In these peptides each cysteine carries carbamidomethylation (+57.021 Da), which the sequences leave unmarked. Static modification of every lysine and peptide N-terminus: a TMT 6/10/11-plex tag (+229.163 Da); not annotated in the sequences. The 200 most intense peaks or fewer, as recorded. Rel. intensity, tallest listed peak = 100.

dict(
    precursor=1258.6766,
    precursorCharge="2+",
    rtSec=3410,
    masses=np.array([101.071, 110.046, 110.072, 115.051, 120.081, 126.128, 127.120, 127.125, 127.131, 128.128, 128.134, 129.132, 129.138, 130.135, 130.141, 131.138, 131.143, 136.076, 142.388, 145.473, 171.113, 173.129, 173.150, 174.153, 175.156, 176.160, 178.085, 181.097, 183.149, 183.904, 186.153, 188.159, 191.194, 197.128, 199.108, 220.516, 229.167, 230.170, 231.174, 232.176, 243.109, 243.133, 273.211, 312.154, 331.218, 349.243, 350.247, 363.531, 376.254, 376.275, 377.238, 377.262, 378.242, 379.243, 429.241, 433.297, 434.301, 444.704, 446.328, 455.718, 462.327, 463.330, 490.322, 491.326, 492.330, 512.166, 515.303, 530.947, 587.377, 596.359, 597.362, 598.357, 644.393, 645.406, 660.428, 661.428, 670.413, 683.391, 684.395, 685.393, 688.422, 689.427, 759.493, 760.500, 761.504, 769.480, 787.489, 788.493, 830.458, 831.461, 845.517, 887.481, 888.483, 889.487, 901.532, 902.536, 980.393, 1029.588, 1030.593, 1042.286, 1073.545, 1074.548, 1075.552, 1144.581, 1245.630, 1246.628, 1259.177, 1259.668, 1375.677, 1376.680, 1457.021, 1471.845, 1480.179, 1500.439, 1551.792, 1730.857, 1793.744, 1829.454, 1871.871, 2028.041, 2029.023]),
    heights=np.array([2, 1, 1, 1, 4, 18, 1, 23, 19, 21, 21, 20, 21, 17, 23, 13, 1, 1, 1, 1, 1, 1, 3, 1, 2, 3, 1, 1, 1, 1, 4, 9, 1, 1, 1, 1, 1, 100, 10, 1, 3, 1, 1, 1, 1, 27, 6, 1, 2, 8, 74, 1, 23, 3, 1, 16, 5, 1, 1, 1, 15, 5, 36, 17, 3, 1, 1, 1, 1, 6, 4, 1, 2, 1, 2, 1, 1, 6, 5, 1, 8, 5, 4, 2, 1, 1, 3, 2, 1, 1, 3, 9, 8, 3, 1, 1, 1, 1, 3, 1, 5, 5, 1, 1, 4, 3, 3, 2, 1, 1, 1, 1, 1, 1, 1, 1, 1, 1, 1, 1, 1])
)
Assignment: FLPTVGGQLETAGQ(deam)GFSYGK (very strong, 98%)
Modified residues: deamidation on Q14; Mass error: +0.9 ppm; Bonds covered: 16 of 19; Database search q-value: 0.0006; Taxon: Mus musculus
Matched peaks: 101.071: Q immonium | 115.051: internal GG | 120.081: F immonium | 126.128: reporter ion | 127.120: reporter ion | 127.125: reporter ion | 127.131: reporter ion | 128.128: reporter ion | 128.134: reporter ion | 129.132: reporter ion | 129.138: reporter ion | 130.135: reporter ion | 130.141: reporter ion | 131.138: reporter ion | 131.143: reporter ion | 136.076: Y immonium | 171.113: internal PT-CO | 181.097: internal PT-H2O | 199.108: internal PT | 230.170: whole tag | 231.174: whole tag+i | 232.176: whole tag+2i | 243.109: internal GGQ | 243.133: internal LE | 349.243: a1 | 350.247: a1+i | 376.275: y1 | 377.238: b1 | 378.242: b1+i | 379.243: b1+2i | 433.297: y2 | 434.301: y2+i | 462.327: a2 | 463.330: a2+i | 490.322: b2 | 491.326: b2+i | 492.330: b2+2i | 587.377: b3 | 596.359: y3 | 597.362: y3+i | 660.428: a4 | 661.428: a4+i | 670.413: b4-H2O | 683.391: y4 | 684.395: y4+i | 685.393: y4+2i | 688.422: b4 | 689.427: b4+i | 759.493: a5 | 760.500: a5+i | 761.504: a5+2i | 769.480: b5-H2O | 787.489: b5 | 788.493: b5+i | 830.458: y5 | 831.461: y5+i | 887.481: y6 | 888.483: y6+i | 889.487: y6+2i | 901.532: b7 | 902.536: b7+i | 1029.588: b8 | 1073.545: y8 | 1074.548: y8+i | 1075.552: y8+2i | 1144.581: y9 | 1245.630: y10 | 1246.628: y10+i

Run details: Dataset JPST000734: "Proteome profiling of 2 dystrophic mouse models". Source organism: Mus musculus. Sample conditions: strain: C57BL/6 background; material: tibialis anterior muscle; health: mixed: healthy and Duchenne muscular dystrophy models; multiplexed genotypes: wild type, mdx, mdx52 (3 mice each); fraction: IEF fraction 56. The peptides come from proteins digested with trypsin. Which instrument and fragmentation? Q Exactive and HCD.